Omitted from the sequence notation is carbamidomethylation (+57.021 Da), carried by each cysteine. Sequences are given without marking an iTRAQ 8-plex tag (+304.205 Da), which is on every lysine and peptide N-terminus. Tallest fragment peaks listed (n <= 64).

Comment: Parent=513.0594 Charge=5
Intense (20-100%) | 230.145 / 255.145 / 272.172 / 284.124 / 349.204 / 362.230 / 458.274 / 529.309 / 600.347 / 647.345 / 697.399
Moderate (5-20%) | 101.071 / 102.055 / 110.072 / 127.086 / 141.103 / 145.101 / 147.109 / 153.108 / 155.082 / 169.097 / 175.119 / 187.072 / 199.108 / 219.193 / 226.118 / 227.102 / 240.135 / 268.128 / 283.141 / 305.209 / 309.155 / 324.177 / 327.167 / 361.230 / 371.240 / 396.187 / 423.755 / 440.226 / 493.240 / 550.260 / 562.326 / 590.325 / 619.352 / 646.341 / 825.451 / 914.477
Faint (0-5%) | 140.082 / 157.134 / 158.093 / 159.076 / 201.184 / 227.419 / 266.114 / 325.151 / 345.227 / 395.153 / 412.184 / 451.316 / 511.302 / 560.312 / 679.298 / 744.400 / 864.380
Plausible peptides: {"GPMGPP(+15.99)GPQGEQGPEGAPAASVPR": "95%"}
Monoisotopic mass: 2560.2647 Da; Explained intensity: 83%; Cleavages seen: 13 of 23; Order taken from the database: P2-M3, P6-G7, P8-E15, G16-A17
Annotation: [(101.07, "immonium Q"), (102.06, "immonium E"), (127.09, "internal GP-28"), (141.10, "internal AP-28"), (155.08, "internal GP"), (158.09, "y(1)-17"), (159.08, "internal AS"), (169.10, "internal AP"), (175.12, "y(1)"), (187.07, "internal GE"), (199.11, "internal PE-28"), (226.12, "internal PQ"), (227.10, "internal PE"), (240.14, "internal APA"), (255.15, "y(2)-17"), (266.11, "internal GPE-18"), (268.13, "internal GPP(+15.99)"), (272.17, "y(2)"), (283.14, "internal GPQ"), (284.12, "internal GPE"), (325.15, "internal GPP(+15.99)G"), (327.17, "internal PAAS"), (349.20, "y(7)^2+"), (362.23, "b(1)"), (371.24, "y(3)"), (396.19, "internal P(+15.99)GPQ"), (412.18, "internal PQGE"), (458.27, "y(4)"), (493.24, "internal PP(+15.99)GPQ"), (511.30, "y(5)-18"), (529.31, "y(5)"), (550.26, "internal PP(+15.99)GPQG"), (562.33, "a(3)"), (590.33, "b(3)"), (600.35, "y(6)"), (619.35, "a(4)"), (647.35, "b(4)"), (697.40, "y(7)"), (744.40, "b(5)"), (825.45, "y(9)"), (914.48, "b(7)")]

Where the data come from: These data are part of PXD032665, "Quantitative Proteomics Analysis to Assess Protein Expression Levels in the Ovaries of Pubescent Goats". Species sampled: Capra hircus. Sample details: strain: Anhui white goat; material: ovary; itraq mix: prepubertal and pubertal ovaries. The enzyme used for digestion was trypsin. Acquired on Q Exactive HF.